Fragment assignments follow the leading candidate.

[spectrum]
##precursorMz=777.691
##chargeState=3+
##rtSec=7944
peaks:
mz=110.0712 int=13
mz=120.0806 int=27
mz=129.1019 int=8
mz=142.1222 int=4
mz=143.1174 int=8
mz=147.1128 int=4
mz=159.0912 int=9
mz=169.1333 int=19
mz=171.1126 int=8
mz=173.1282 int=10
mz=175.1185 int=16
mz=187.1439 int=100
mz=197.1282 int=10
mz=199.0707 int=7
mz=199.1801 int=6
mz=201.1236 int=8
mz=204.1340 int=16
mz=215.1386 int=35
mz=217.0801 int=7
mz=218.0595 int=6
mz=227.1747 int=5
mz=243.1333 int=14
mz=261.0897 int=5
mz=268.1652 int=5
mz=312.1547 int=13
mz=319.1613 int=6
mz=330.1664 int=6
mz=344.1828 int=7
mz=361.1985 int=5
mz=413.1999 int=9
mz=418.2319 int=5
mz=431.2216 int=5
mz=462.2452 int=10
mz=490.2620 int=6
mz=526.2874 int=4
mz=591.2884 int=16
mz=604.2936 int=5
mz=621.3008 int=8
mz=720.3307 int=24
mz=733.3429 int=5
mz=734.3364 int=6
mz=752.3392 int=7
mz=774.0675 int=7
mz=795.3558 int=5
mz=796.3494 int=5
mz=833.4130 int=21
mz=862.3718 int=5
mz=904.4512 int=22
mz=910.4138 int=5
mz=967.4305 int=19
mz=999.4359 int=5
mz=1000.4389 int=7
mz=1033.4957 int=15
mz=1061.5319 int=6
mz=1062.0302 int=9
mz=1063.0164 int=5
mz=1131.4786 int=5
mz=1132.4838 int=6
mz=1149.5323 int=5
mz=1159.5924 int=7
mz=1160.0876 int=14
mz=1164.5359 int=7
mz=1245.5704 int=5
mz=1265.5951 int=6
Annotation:
y1 +R: 175.1185
y2 +W: 361.1985
y3 +T: 462.2452
y4 +E: 591.2884
y5 +E: 720.3307
y6 +L: 833.4130
y7 +A: 904.4512
y8 +E: 1033.4957
y9 +M: 1164.5359
b2 +VA: 171.1126
b10-H2O: 1149.5323
a2: 143.1174
imm F: 120.0806
imm W: 159.0912
Candidates, best first:
* VASNPYTWFTMEALEETWR (prob. 0.90)
Chemical formula: C107H151N25O32S
Calculated mass: 2330.0678 Da
Bond coverage: 10 of 18
Source protein: Spectrin alpha chain, non-erythrocytic 1 (Sptan1, P16546)
Location: 2162-2180
Organism: Mus musculus
Precursor neutral mass: 2330.051 Da
Order taken from the database: V1-A2, S3-T10
Apparently also in the isolation window: TIESILEPVAQQISHLVIMHEEGEVDGK, charge 4, m/z 776.15; its peaks: y1 147.1128, y2 204.1340, b2 215.1386, y3 319.1613, b3 344.1828, y4 418.2319, y6 604.2936, y9 999.4359

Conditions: Taxon: Mus musculus. The study asks how changes in global protein synthesis rates alter protein degradation and dilution rates in mammalian cells. It combines live-cell imaging and modelling with label-free proteomics of mouse fibroblasts (NIH/3T3) and mouse embryonic stem cells (CGR8) treated with cycloheximide or DMSO vehicle. Protein cleavage by trypsin. Data were collected with HCD fragmentation on Orbitrap Exploris 480.